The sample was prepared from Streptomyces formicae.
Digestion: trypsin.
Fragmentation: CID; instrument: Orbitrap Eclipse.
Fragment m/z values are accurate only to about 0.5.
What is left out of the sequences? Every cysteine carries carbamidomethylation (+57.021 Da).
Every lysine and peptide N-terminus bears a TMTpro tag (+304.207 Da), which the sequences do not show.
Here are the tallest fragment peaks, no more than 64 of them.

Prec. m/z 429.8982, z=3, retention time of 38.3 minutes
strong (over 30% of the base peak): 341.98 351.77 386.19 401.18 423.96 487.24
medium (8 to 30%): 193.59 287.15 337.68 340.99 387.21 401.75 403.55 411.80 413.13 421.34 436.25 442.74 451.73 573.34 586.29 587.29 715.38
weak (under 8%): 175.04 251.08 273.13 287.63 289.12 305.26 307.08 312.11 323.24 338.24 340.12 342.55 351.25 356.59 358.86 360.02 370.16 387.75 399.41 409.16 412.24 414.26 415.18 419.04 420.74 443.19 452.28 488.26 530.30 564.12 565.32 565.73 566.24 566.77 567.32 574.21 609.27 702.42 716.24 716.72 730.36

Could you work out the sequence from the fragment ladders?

The precursor has m/z 429.8982 and charge 3+, which gives a neutral mass of 1286.673 Da.

y ions read from the C-terminal end; the starting point is water plus a proton (19.018):
y1 175.04: +156.02 = R
y(n) 289.12: +114.08 = possibly N, or G + G
y(n) 386.19: +97.07 = P
y(n) 487.24: +101.05 = T
y(n) 586.29: +99.05 = V
y(n) 715.38: +129.09 = E
Intact peptide (MH+) less the final y ion: 572.30 = a gap consistent with H + M, after taking off the terminal +304.21

Stepping through the b ions from the N-terminus, beginning from a proton (1.007):
b1 436.25: +435.24 = M with the terminal +304.21
b2 573.34: +137.09 = H
b3 702.42: +129.08 = E

From these steps alone: MHEVTP<114.08>R.

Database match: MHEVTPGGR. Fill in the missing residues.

114.08 Da is GG, whose residues add up to 114.043.
Peptide mass: 1286.673 Da (calculated).

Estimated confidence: secure
Ions assigned:
y1 +R	175.04
y3 +GG	289.12
y4 +P	386.19
y4++	193.59
y5 +T	487.24
y6 +V	586.29
y7 +E	715.38
b1 +M	436.25
b2 +H	573.34
b2++	287.15
b3 +E	702.42
b3++	351.77
b4++ +V	401.18
b5++ +T	451.73
b5-H2O++	442.74
parent-H2O+++	423.96
y5 isotope	488.26
b2 isotope	574.21
y6 isotope	587.29
y7 isotope	716.24